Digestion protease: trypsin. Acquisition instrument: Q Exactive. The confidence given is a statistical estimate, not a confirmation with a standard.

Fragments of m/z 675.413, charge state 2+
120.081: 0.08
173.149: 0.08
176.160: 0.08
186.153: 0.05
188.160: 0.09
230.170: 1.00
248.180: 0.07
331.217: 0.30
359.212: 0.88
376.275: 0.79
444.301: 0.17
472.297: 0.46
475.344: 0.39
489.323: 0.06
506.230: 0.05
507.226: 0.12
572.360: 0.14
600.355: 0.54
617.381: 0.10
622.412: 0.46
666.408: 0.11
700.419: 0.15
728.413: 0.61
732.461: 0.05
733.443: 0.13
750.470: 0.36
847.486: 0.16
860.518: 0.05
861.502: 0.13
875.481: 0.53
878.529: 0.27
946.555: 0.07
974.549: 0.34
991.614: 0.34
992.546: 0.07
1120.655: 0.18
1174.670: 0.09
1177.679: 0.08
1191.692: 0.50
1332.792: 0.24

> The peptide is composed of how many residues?
Peptide length = 7 residues.

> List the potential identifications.
(+229.16)-ELQQFVK(+229.16)
Estimated confidence: confident, 99%

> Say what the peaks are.
120.08 Imm-F | 230.17 whole tag | 331.22 a1 | 359.21 b1 | 376.28 y1 | 444.30 a2 | 472.30 b2 | 475.34 y2 | 572.36 a3 | 600.36 b3 | 622.41 y3 | 666.41 parent-H2O^2 | 700.42 a4 | 728.41 b4 | 732.46 y4-H2O | 733.44 y4-NH3 | 750.47 y4 | 847.49 a5 | 861.50 y5-NH3 | 875.48 b5 | 878.53 y5 | 946.56 a6 | 974.55 b6 | 991.61 y6

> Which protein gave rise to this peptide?
Putative long chain fatty acid-CoA ligase VraA (bclA, A0A0D6GTD2), residues 486 to 492; the same sequence is also encoded elsewhere (other genes: 9).

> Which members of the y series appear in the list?
y1, y2, y3, y4, y5 and y6.

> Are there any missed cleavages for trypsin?
Missed sites: 0.

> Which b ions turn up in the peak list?
b1, b2, b3, b4, b5 and b6.